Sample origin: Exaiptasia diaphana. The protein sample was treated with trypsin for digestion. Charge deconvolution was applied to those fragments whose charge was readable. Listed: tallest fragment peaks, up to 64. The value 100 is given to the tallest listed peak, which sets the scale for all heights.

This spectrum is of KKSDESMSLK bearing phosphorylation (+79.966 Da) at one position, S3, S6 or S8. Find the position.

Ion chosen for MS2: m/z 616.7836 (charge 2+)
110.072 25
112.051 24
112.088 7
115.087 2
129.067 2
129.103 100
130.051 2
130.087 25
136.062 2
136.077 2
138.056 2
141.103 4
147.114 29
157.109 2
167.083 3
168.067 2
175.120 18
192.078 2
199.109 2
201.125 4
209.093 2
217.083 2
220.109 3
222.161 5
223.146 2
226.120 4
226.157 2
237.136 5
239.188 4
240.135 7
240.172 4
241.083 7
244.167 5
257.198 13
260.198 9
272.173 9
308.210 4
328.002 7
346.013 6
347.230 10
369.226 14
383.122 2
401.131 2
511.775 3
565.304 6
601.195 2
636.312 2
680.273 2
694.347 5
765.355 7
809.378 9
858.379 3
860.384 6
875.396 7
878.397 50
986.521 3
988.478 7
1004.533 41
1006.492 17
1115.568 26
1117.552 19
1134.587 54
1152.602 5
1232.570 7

The site of modification is S3; the peptide is KKS(ph)DESMSLK. When tested against y5 at 565.304, y6 at 694.347 and y7 at 809.378, the placement at S3 holds and the placement at S6 does not. y3 at 347.230, y5 at 565.304 and y7 at 809.378: consistent with S3, not with S8.

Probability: 99%
Assigned peaks:
ion	m/z
y1-H2O	129.103
y8-H3PO4	878.397
y1	147.114
y1-NH3	130.087
y9-H3PO4	1006.492
b2	257.198
y3	347.230
y7	809.378
y2	260.198
b8-H3PO4	875.396
b9-H3PO4	988.478
precursor	1232.570
y5	565.304
y6	694.347
b2-H2O	239.188
b2-NH3	240.172